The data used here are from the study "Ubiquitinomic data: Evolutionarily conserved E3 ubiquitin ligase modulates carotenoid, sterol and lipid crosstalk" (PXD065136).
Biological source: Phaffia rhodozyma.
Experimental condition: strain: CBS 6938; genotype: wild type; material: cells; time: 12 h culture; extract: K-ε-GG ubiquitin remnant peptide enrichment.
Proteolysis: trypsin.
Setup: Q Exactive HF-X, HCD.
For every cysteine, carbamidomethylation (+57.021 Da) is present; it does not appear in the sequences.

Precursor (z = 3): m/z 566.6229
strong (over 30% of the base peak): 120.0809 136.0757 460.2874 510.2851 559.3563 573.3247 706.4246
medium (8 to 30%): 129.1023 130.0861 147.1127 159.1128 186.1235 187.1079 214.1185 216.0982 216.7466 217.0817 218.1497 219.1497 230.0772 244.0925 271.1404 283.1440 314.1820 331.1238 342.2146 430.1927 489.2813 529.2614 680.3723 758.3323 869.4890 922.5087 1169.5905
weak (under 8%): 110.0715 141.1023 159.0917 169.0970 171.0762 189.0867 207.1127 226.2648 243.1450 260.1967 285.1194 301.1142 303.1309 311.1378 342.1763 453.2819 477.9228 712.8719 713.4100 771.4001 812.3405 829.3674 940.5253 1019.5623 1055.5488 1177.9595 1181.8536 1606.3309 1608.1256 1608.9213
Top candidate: VSENVNDAYFVK[GG]AK
Confidence: 99%
Modified residues: a diglycine remnant of ubiquitin on K12
Molecular formula: C75H116N20O25
Precursor mass error: +2.8 ppm
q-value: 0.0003
Source protein: Histone acetyltransferase SAGA, TRRAP/TRA1 component, PI-3 kinase superfamily (A0A0F7SLU9)
Taxon: Phaffia rhodozyma
Residues whose order the peaks leave open: V1-S2, E3-N4
Interpreted peaks: immonium Y 136.0757; immonium F 120.0809; y5 706.4246; y4 559.3563; y3 460.2874; y6 869.4890; y1-H2O 129.1023; b4 430.1927; a2 159.1128; int(K[GG]A) 314.1820; y1 147.1127; int(SEN) 331.1238; y2 218.1497; b2 187.1079; int(NV-CO) 186.1235; b7 758.3323; int(EN-CO) 216.0982; y9 1169.5905; int(FVK[GG]) 489.2813; y1-NH3 130.0861; int(SE) 217.0817; int(ND) 230.0772; int(YF-CO) 283.1440; b5 529.2614; int(EN) 244.0925; int(VK[GG]) 342.2146; int(NV) 214.1185; b2-H2O 169.0970; b8 829.3674; int(NDA) 301.1142; y8 1055.5488; y7 940.5253; int(YF) 311.1378; int(SE-CO) 189.0867; b8-NH3 812.3405